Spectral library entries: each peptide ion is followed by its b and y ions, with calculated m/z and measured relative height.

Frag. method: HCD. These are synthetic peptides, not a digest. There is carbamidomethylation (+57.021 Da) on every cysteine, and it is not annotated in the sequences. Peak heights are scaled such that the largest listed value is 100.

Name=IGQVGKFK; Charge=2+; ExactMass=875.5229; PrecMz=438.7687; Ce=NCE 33
147.11 <17%> y(1)
171.11 <18%> b(2)
294.18 <23%> y(2)
299.17 <22%> b(3)
353.72 <2%> y(6)++
382.23 <20%> y(7)++
398.24 <2%> b(4)
422.28 <7%> y(3)
479.30 <47%> y(4)
578.37 <47%> y(5)
706.42 <10%> y(6)
730.42 <1%> b(7)
763.45 <100%> y(7)

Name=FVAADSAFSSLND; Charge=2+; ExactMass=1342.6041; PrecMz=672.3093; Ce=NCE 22
134.04 <17%> y(1)
247.14 <26%> b(2)
248.09 <100%> y(2)
318.18 <23%> b(3)
361.17 <17%> y(3)
448.20 <12%> y(4)
535.24 <28%> y(5)
662.31 <28%> b(7)
682.30 <25%> y(6)
809.38 <31%> b(8)
896.41 <19%> b(9)
1096.53 <25%> b(11)

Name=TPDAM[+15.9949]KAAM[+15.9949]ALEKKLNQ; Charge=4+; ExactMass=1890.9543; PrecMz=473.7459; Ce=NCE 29
147.08 <23%> y(1)
199.11 <8%> b(2)
261.12 <5%> y(2)
314.13 <2%> b(3)
315.70 <2%> y(5)++
366.17 <1%> b(7)++
374.20 <1%> y(3)
380.22 <1%> y(6)++
385.17 <2%> b(4)
401.69 <2%> b(8)++
411.56 <2%> y(11)+++
436.76 <2%> y(7)++
454.26 <2%> y(12)+++
472.28 <2%> y(8)++
475.21 <3%> b(9)++
502.30 <4%> y(4)
503.27 <4%> y(13)+++
510.73 <6%> b(10)++
526.95 <13%> y(14)+++
532.21 <1%> b(5)
544.62 <9%> b(15)+++
545.80 <4%> y(9)++
565.29 <39%> y(15)+++
581.32 <13%> y(10)++
582.64 <1%> b(16)+++
597.64 <100%> y(16)+++
616.84 <13%> y(11)++
630.39 <7%> y(5)
680.88 <5%> y(12)++
754.40 <1%> y(13)++
759.44 <10%> y(6)
789.92 <4%> y(14)++
847.43 <4%> y(15)++
872.52 <2%> y(7)
943.56 <2%> y(8)

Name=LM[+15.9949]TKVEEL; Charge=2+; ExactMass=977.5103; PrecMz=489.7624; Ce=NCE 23
132.10 <19%> y(1)
261.13 <12%> b(2)
359.69 <2%> b(6)++
362.17 <2%> b(3)
390.19 <2%> y(3)
424.22 <23%> b(7)++
433.22 <4%> y(7)++
489.26 <18%> y(4)
490.27 <100%> b(4)
589.34 <4%> b(5)
617.35 <3%> y(5)
718.40 <54%> y(6)
847.42 <28%> b(7)
865.43 <16%> y(7)

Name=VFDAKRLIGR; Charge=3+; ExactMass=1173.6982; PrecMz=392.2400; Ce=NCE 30
175.12 <16%> y(1)
247.14 <3%> b(2)
307.71 <3%> y(5)++
371.76 <8%> y(6)++
407.27 <62%> y(7)++
458.31 <1%> y(4)
464.79 <87%> y(8)++
538.32 <100%> y(9)++
614.41 <4%> y(5)

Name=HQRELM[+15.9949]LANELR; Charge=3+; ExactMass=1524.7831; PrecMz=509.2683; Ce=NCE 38
175.12 <58%> y(1)
211.62 <7%> b(3)++
266.12 <12%> b(2)
276.14 <36%> b(4)++
288.20 <100%> y(2)
301.67 <2%> y(5)++
332.68 <57%> b(5)++
406.20 <74%> b(6)++
417.25 <22%> y(3)
422.23 <7%> b(3)
431.73 <1%> y(7)++
462.74 <15%> b(7)++
488.27 <35%> y(8)++
498.26 <11%> b(8)++
531.29 <68%> y(4)
551.27 <12%> b(4)
555.28 <14%> b(9)++
602.33 <99%> y(5)
619.80 <5%> b(10)++
630.84 <7%> y(10)++
664.35 <18%> b(5)
676.34 <1%> b(11)++
694.87 <20%> y(11)++
715.41 <49%> y(6)
811.39 <8%> b(6)
862.45 <3%> y(7)
924.47 <1%> b(7)
975.53 <1%> y(8)
995.51 <1%> b(8)
1109.55 <1%> b(9)

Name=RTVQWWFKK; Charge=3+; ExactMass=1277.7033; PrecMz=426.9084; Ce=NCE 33
147.11 <31%> y(1)
243.15 <3%> b(4)++
258.16 <28%> b(2)
275.21 <47%> y(2)
357.22 <86%> b(3)
422.28 <60%> y(3)
485.28 <100%> b(4)
608.36 <44%> y(4)
671.36 <25%> b(5)
794.43 <18%> y(5)
857.44 <5%> b(6)

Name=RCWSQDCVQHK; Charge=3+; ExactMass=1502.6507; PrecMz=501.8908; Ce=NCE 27
147.11 <22%> y(1)
252.11 <6%> b(3)++
284.17 <44%> y(2)
295.63 <17%> b(4)++
317.14 <22%> b(2)
336.17 <56%> y(5)++
393.68 <28%> y(6)++
412.23 <33%> y(3)
417.17 <17%> b(6)++
457.71 <6%> y(7)++
497.19 <6%> b(7)++
501.23 <17%> y(8)++
503.22 <67%> b(3)
511.30 <50%> y(4)
590.25 <78%> b(4)
671.33 <78%> y(5)
679.28 <17%> b(10)++
718.31 <33%> b(5)
786.36 <100%> y(6)
833.34 <50%> b(6)
914.41 <17%> y(7)
993.37 <17%> b(7)
1220.49 <11%> b(9)

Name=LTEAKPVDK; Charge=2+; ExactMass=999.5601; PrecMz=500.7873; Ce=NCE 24
147.11 <15%> y(1)
215.14 <40%> b(2)
262.14 <10%> y(2)
329.20 <2%> y(6)++
344.18 <7%> b(3)
393.72 <35%> y(7)++
415.22 <9%> b(4)
427.73 <1%> b(8)++
444.25 <100%> y(8)++
458.26 <26%> y(4)
543.31 <4%> b(5)
586.36 <14%> y(5)
657.39 <35%> y(6)
739.43 <8%> b(7)
786.44 <79%> y(7)
854.46 <19%> b(8)
887.48 <22%> y(8)